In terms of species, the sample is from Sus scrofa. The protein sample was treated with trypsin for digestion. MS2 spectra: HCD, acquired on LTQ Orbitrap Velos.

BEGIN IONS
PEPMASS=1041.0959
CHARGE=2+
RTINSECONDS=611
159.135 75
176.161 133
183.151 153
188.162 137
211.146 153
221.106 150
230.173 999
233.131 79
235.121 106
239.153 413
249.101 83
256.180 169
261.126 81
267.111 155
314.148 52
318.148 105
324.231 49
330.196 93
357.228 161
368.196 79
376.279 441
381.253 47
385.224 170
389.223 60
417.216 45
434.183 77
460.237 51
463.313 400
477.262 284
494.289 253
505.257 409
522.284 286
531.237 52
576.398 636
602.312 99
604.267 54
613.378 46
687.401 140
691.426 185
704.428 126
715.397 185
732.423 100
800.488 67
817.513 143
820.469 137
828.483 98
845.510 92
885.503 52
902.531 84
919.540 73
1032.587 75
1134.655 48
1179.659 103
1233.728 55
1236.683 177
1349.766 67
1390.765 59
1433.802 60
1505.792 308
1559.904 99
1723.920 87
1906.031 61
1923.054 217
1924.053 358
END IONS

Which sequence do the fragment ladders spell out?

The precursor at m/z 1041.0959 with charge 2+ has a neutral mass of 2080.177 Da.

y ions, from the C-terminus, starting at water plus a proton (19.018):
y1 376.279: +357.261 = K(+229.16)
y2 463.313: +87.034 = S
y3 576.398: +113.085 = L/I
y4 691.426: +115.028 = D
y5 820.469: +129.043 = E
y6 919.540: +99.071 = V
y8 1179.659: +260.119 = a gap consistent with L/I + M(+15.99), or P + Y
y9 1236.683: +57.024 = G
y10 1349.766: +113.083 = L/I
y12 1559.904: +210.138 = a gap consistent with L/I + P
How far from the last y ion to MH+? 521.28 = a stretch that the mass alone does not identify

The b series is read from the N-terminus and starts from a proton (1.007):
b2 256.180: +255.173 = a gap consistent with R + V
b3 385.224: +129.044 = E
b4 522.284: +137.060 = H
b6 732.423: +210.139 = a gap consistent with L/I + P
b7 845.510: +113.087 = L/I
b8 902.531: +57.021 = G
b ion 1390.765: +488.234 = a stretch that the mass alone does not identify
b ion 1505.792: +115.027 = D
Final b -> MH+ less water: 557.38 = a stretch that the mass alone does not identify

Partial sequence: <gap 255.173>EH<gap 210.139>LG<gap 260.119>VEDLSK[TMT6plex]. I and L are not distinguished.

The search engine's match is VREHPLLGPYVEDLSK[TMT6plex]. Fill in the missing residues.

Gap 255.173 -> VR (255.170)
Gap 210.139 -> PL (210.137)
Gap 260.119 -> PY (260.116)
Total: 2080.152 Da calculated, 2080.177 Da from the precursor.

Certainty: almost certain, 99%
Explained peaks: y1 376.28 | y2 463.31 | y3 576.40 | y4 691.43 | y5 820.47 | y6 919.54 | y8 1179.66 | y9 1236.68 | y10 1349.77 | y12 1559.90 | b2 256.18 | b3 385.22 | b4 522.28 | b6 732.42 | b7 845.51 | b8 902.53 | b12 1390.77 | b13 1505.79 | b2-NH3 239.15 | b3-NH3 368.20 | b4-NH3 505.26 | b5-NH3 602.31 | b6-NH3 715.40 | b7-NH3 828.48 | b8-NH3 885.50 | a3 357.23 | a4 494.29 | a6 704.43 | a7 817.51 | precursor-NH3^2+ 1032.59 | int(PL-CO) 183.15 | int(PL) 211.15 | int(PY-CO) 233.13 | int(HP) 235.12 | int(EH-H2O) 249.10 | int(PY) 261.13 | int(EH) 267.11 | int(GPY) 318.15 | int(PLL) 324.23 | int(PLLG) 381.25 | int(GPYV) 417.22 | int(PYVED) 604.27 | cleaved tag 230.17